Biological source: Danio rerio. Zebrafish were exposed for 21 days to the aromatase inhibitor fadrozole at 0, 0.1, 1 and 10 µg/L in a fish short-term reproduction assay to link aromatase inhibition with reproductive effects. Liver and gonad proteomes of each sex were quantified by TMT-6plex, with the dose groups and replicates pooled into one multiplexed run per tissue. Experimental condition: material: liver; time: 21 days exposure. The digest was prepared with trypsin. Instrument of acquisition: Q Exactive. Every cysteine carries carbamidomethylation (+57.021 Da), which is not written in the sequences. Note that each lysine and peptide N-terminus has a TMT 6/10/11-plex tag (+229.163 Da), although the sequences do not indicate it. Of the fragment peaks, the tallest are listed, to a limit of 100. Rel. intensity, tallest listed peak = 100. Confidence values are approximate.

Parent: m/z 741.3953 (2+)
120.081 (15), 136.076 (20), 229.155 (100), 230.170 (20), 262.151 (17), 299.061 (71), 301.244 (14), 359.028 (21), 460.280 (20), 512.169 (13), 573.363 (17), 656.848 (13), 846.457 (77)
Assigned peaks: y2 229.155, b2 460.280, b3 573.363, b6 846.457, a1 301.244, imm F 120.081, imm Y 136.076, cleaved tag 230.170
Candidate: VMLGTDYPFPL (confidence 80%)
Precursor neutral mass: 1480.776 Da